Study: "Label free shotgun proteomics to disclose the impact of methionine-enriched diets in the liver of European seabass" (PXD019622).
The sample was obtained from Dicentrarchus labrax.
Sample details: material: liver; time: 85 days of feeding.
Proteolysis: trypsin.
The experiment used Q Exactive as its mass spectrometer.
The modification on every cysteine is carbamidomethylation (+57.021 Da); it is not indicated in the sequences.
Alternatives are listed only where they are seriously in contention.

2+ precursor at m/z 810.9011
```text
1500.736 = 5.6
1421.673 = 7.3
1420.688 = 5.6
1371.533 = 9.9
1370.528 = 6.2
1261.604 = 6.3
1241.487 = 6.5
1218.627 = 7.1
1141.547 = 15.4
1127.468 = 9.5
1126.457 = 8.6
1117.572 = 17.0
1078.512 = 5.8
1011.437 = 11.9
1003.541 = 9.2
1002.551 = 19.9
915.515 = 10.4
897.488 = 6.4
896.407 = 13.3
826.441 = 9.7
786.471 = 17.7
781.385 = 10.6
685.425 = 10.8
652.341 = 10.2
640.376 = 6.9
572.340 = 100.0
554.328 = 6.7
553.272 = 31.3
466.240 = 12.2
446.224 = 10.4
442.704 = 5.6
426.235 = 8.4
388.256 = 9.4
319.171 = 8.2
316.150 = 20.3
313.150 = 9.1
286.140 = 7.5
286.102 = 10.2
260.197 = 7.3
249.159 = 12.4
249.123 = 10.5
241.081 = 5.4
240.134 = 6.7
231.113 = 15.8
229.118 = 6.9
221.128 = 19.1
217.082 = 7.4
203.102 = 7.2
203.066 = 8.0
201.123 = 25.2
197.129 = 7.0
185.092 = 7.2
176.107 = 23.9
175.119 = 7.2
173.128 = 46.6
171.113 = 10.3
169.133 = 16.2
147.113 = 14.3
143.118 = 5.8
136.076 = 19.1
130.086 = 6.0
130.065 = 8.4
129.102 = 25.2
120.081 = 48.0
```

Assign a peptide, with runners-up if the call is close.
SLDSTDSETIPSGALK (0.99)

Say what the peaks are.
147.11 -> y1, 260.20 -> y2, 388.26 -> y4, 572.34 -> y6, 685.43 -> y7, 786.47 -> y8, 915.52 -> y9, 1002.55 -> y10, 1117.57 -> y11, 1218.63 -> y12, 1420.69 -> y14, 201.12 -> b2, 316.15 -> b3, 129.10 -> y1-H2O, 130.09 -> y1-NH3, 554.33 -> y6-H2O, 173.13 -> a2, 313.15 -> int PSGA, 426.24 -> int PSGAL